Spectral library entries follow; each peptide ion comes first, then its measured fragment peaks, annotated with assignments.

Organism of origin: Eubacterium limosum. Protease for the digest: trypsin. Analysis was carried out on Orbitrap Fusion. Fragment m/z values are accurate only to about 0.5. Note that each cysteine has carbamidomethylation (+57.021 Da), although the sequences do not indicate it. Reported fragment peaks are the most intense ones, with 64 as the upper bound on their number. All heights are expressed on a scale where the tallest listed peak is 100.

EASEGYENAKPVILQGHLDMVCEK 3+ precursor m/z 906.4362
438.14	14	?
456.26	15	b5-H2O
535.35	12	y4
629.68	12	?
666.39	19	y5
751.02	11	?
763.59	13	?
768.15	30	y20^3+
768.87	21	?
774.96	26	?
811.24	29	?
820.17	54	y14^2+
831.33	13	?
840.10	100	y22^3+
841.54	14	?
842.52	12	?
853.61	13	?
857.33	16	?
863.89	22	?
865.46	27	?
870.07	13	?
870.74	51	?
871.36	18	?
871.97	59	?
875.53	27	?
879.64	29	?
884.06	39	y15^2+
885.04	16	?
887.17	11	?
888.11	27	?
889.55	28	?
890.79	24	?
894.59	59	y7
895.46	18	y7 isotope
898.42	34	?
900.52	11	p-H2O^3+
917.17	12	?
919.58	30	y16^2+
921.37	15	?
942.64	12	?
960.68	15	?
968.95	12	b18^2+
971.46	17	?
976.68	50	y17^2+
977.58	27	?
1018.48	20	?
1026.56	28	b19^2+
1030.65	13	?
1032.36	28	?
1041.32	45	y18^2+
1042.30	22	?
1088.41	18	y9
1089.39	12	y9 isotope
1090.12	18	?
1142.56	19	?
1151.26	47	y20^2+
1152.00	18	?
1191.87	14	?
1197.27	15	?
1199.46	12	?
1212.40	13	?
1282.97	11	?
1329.51	17	y11
1340.85	13	?
Confidence in the match: 99%

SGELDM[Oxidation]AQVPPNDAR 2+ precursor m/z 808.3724
246.20	2	?
396.54	2	?
538.33	2	?
580.09	2	?
594.44	2	?
603.43	3	?
606.36	2	?
607.30	2	?
609.63	2	?
629.05	2	?
651.13	2	?
665.22	3	?
666.29	2	?
668.62	3	?
669.36	100	y6
670.27	31	y6 isotope
674.43	10	?
675.33	3	?
677.36	2	?
692.35	2	?
718.32	3	?
725.49	2	?
745.31	4	?
754.38	2	?
755.35	8	?
756.65	5	?
759.35	3	?
760.35	2	?
762.42	3	?
764.35	2	?
768.46	4	y7
769.41	3	?
772.82	2	?
775.38	2	?
778.44	2	?
782.04	3	?
786.43	2	?
787.20	4	?
789.98	2	?
790.98	6	?
793.92	4	?
799.80	14	?
800.42	2	?
848.46	3	b8
875.57	3	?
883.53	4	?
896.58	5	y8
919.49	3	a9
929.39	15	b9-H2O
930.40	4	?
931.46	2	?
947.50	62	b9
948.40	27	b9 isotope
949.12	5	?
967.73	3	?
978.98	2	?
1044.68	2	b10
1114.90	4	?
1135.74	2	?
1230.59	2	?
1255.69	3	b12
1347.62	4	?
1348.55	3	?
1442.61	2	?
Confidence in the match: 99%

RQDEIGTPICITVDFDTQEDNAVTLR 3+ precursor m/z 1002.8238
389.21	36	y3
488.32	13	y4
705.25	17	?
733.46	29	b13-H2O^2+
800.43	38	b7
801.30	16	b7 isotope
833.38	15	?
864.25	33	?
870.08	13	?
871.95	15	?
873.30	17	b15^2+
874.78	14	?
877.68	28	?
880.96	20	?
883.48	14	?
888.04	12	?
899.02	20	?
905.24	30	?
908.93	20	?
910.85	15	?
917.50	32	y8
921.72	20	?
932.54	32	?
942.45	14	?
950.25	26	?
953.42	12	?
955.52	12	?
957.82	32	?
960.15	14	?
964.41	15	?
967.44	38	?
968.24	32	?
970.99	23	?
971.75	24	?
972.77	46	?
982.79	60	?
983.92	25	?
984.62	49	?
992.74	16	?
1036.71	42	b18-H2O^2+
1045.95	21	b18^2+
1095.57	23	?
1101.12	21	b19-H2O^2+
1104.03	28	y19^2+
1105.31	24	?
1119.92	14	?
1216.71	13	?
1225.33	20	?
1239.54	16	y22^2+
1251.33	52	b22-H2O^2+
1260.06	45	b22^2+
1261.21	33	?
1283.44	18	b11
1300.86	55	b23-H2O^2+
1301.90	16	?
1309.77	100	b23^2+
1334.39	14	?
1360.28	15	b24^2+
1361.18	12	?
1384.75	15	b12
1400.74	16	?
1416.91	24	b25^2+ or y25-H2O^2+
1484.58	16	?
1506.48	13	?
Confidence in the match: 99%